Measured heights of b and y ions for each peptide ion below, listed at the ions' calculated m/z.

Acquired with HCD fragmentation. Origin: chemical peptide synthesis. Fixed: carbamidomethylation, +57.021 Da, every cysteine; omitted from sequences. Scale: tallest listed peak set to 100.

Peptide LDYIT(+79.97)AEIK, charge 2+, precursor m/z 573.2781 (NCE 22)
147.113,13.0% (y1);229.118,78.0% (b2);260.197,13.0% (y2);389.239,8.0% (y3);392.182,36.0% (b3);459.223,62.0% (y7++);
460.277,12.0% (y4);505.266,11.0% (b4);516.736,5.0% (y8++);641.291,41.0% (y5);754.375,35.0% (y6);757.317,2.0% (b6);
886.359,7.0% (b7);917.438,100.0% (y7);999.443,3.0% (b8);1032.465,50.0% (y8)

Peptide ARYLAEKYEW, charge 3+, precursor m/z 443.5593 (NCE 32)
205.097,51.9% (y1);228.146,63.3% (b2);391.209,87.4% (b3);498.269,26.6% (b8++);504.293,84.8% (b4);575.330,55.7% (b5);
625.298,11.4% (y4);704.373,100.0% (b6);754.341,20.3% (y5);825.378,10.1% (y6);832.468,31.6% (b7)

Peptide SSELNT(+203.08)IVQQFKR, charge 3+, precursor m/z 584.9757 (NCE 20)
175.071,40.0% (b2);175.119,4.0% (y1);304.114,21.0% (b3);403.238,4.0% (y6++);417.198,14.0% (b4);459.780,3.0% (y7++);
611.843,4.0% (y8++);668.865,41.0% (y9++);706.399,4.0% (y5);725.407,61.0% (y10++);789.928,100.0% (y11++);805.468,14.0% (y6);
833.444,5.0% (y12++)

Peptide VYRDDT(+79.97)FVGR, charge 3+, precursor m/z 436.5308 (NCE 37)
175.119,74.0% (y1);232.140,98.0% (y2);263.139,3.0% (b2);331.209,100.0% (y3);478.277,37.0% (y4);534.267,9.0% (b4);
649.294,27.0% (b5)

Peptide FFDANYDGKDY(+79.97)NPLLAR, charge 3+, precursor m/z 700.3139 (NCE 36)
175.119,54.0% (y1);246.156,49.0% (y2);295.144,23.0% (b2);342.214,3.0% (y6++);359.240,49.0% (y3);410.171,39.0% (b3);
472.324,18.0% (y4);569.377,100.0% (y5);585.289,21.0% (y9++);613.800,59.0% (y10++);671.314,34.0% (y11++);683.420,35.0% (y6);
752.845,27.0% (y12++);809.867,20.0% (y13++);845.385,22.0% (y14++);902.899,28.0% (y15++);926.450,41.0% (y7);976.433,6.0% (y16++);
1041.476,88.0% (y8);1169.571,6.0% (y9);1226.593,45.0% (y10);1341.620,28.0% (y11)

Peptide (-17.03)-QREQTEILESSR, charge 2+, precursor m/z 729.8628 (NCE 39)
175.119,86.0% (y1);262.151,19.0% (y2);268.140,64.0% (b2);349.183,100.0% (y3);378.170,5.0% (b6++);397.183,36.0% (b3);
434.712,2.0% (b7++);478.226,48.0% (y4);491.254,1.0% (b8++);525.242,11.0% (b4);599.291,1.0% (b10++);626.289,11.0% (b5);
704.394,62.0% (y6);755.332,92.0% (b6);833.436,40.0% (y7);868.416,55.0% (b7);934.484,45.0% (y8);981.500,27.0% (b8);
1062.543,17.0% (y9);1110.543,27.0% (b9);1191.585,20.0% (y10);1197.575,6.0% (b10);1284.607,4.0% (b11)

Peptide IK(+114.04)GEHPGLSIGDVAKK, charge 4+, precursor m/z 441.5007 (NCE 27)
147.113,14.0% (y1);223.160,25.0% (y4++);275.208,12.0% (y2);280.674,13.0% (y5++);309.184,23.0% (y6++);340.180,10.0% (b5++);
346.245,42.0% (y3);356.229,8.0% (b2);362.217,57.0% (y11+++);365.727,4.0% (y7++);409.243,3.0% (y8++);413.251,8.0% (b3);
417.217,6.0% (b7++);445.313,30.0% (y4);469.925,14.0% (y14+++);473.759,20.0% (b8++);494.295,6.0% (y10++);517.275,100.0% (b9++);
542.822,23.0% (y11++);550.637,13.0% (y15+++);560.340,26.0% (y5);573.817,7.0% (b10++);602.328,12.0% (b11++);617.362,67.0% (y6);
659.841,38.0% (b12++);679.352,40.0% (b5);704.383,8.0% (y14++);730.446,5.0% (y7);817.478,5.0% (y8)

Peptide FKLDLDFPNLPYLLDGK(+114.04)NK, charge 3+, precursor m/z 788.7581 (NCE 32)
147.113,5.0% (y1);261.156,10.0% (y2);276.171,9.0% (b2);389.255,4.0% (b3);503.294,8.0% (y3);504.282,8.0% (b4);
545.782,7.0% (b9++);560.315,48.0% (y4);581.317,36.0% (y9++);602.324,18.0% (b10++);617.366,8.0% (b5);637.859,3.0% (y10++);
650.850,4.0% (b11++);675.342,57.0% (y5);732.393,19.0% (b6);743.407,3.0% (y12++);788.924,13.0% (b13++);845.466,3.0% (b14++);
879.461,50.0% (b7);901.510,58.0% (y7);976.514,3.0% (b8);1064.573,35.0% (y8);1090.557,60.0% (b9);1161.626,100.0% (y9);
1203.641,36.0% (b10);1274.710,5.0% (y10);1463.757,4.0% (b12);1485.806,4.0% (y12)

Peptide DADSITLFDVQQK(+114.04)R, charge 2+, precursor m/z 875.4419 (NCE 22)
175.119,13.0% (y1);187.071,3.0% (b2);302.098,5.0% (b3);389.130,21.0% (b4);417.257,10.0% (y2);502.214,18.0% (b5);
545.315,19.0% (y3);574.315,1.0% (y8++);603.262,25.0% (b6);624.838,16.0% (y9++);673.374,33.0% (y4);681.380,8.0% (y10++);
716.346,19.0% (b7);724.896,17.0% (y11++);772.442,21.0% (y5);782.410,12.0% (y12++);817.928,7.0% (y13++);863.415,14.0% (b8);
887.469,61.0% (y6);978.441,9.0% (b9);1034.538,100.0% (y7);1077.510,8.0% (b10);1147.622,40.0% (y8);1205.568,3.0% (b11);
1248.670,81.0% (y9);1333.627,3.0% (b12);1361.754,5.0% (y10);1448.786,2.0% (y11);1575.765,7.0% (b13)

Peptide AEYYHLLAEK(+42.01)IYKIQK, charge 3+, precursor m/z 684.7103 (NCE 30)
147.113,38.0% (y1);201.087,80.0% (b2);275.171,24.0% (y2);340.211,9.0% (y5++);364.150,40.0% (b3);388.255,28.0% (y3);
396.753,10.0% (y6++);481.805,27.0% (y7++);516.350,27.0% (y4);527.214,2.0% (b4);546.327,15.0% (y8++);581.845,20.0% (y9++);
630.817,13.0% (b10++);638.387,20.0% (y10++);664.273,23.0% (b5);679.414,100.0% (y5);687.359,2.0% (b11++);694.929,32.0% (y11++);
763.459,74.0% (y12++);777.357,39.0% (b6);792.498,57.0% (y6);844.990,46.0% (y13++);889.480,15.0% (b14++);890.441,44.0% (b7);
926.522,58.0% (y14++);953.509,8.0% (b15++);961.478,26.0% (b8);962.603,14.0% (y7);991.043,7.0% (y15++);1090.520,27.0% (b9);
1162.683,18.0% (y9);1260.626,22.0% (b10);1275.767,13.0% (y10);1373.710,8.0% (b11);1388.851,5.0% (y11);1536.773,4.0% (b12)

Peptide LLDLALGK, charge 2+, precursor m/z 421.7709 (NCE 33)
147.113,9.0% (y1);204.134,52.0% (y2);227.175,29.0% (b2);317.218,28.0% (y3);342.202,8.0% (b3);388.255,34.0% (y4);
526.324,2.0% (b5);616.366,100.0% (y6);729.451,28.0% (y7)

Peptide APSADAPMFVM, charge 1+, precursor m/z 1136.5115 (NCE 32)
169.097,17.0% (b2);249.127,8.0% (y2);256.129,32.0% (b3);327.166,8.0% (b4);396.195,17.0% (y3);442.193,100.0% (b5);
513.230,50.0% (b6);610.283,12.0% (b7);624.288,64.0% (y5);695.326,9.0% (y6);741.324,17.0% (b8);888.392,17.0% (b9);
987.460,6.0% (b10)

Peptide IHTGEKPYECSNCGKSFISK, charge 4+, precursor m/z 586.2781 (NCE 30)
147.113,13.5% (y1);234.145,18.0% (y2);251.150,62.9% (b2);347.229,3.4% (y3);352.198,7.9% (b3);383.727,2.2% (y7++);
463.740,3.4% (b8++);494.297,2.2% (y4);538.262,3.4% (b5);559.585,18.0% (y14+++);581.329,15.7% (y5);602.283,4.5% (y15+++);
644.295,7.9% (y11++);645.298,4.5% (y16+++);664.305,13.5% (y17+++);665.961,3.4% (b17+++);666.357,3.4% (b6);697.987,100.0% (y18+++);
708.814,14.6% (y12++);732.666,2.2% (b19+++);743.674,6.7% (y19+++);766.446,5.6% (y7);790.348,6.7% (y13++);817.340,3.4% (b14++);
838.874,30.3% (y14++);902.921,2.2% (y15++);926.473,2.2% (b8);1127.551,2.2% (y10)

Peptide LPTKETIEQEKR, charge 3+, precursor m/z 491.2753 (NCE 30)
175.119,29.4% (y1);280.661,5.9% (y4++);303.214,41.2% (y2);345.182,11.8% (y5++);432.257,23.5% (y3);452.248,11.8% (y7++);
516.770,52.9% (y8++);560.315,41.2% (y4);569.329,17.7% (b5);580.817,100.0% (y9++);670.377,17.7% (b6);689.358,58.8% (y5);
802.442,17.7% (y6);903.489,29.4% (y7);1032.532,58.8% (y8)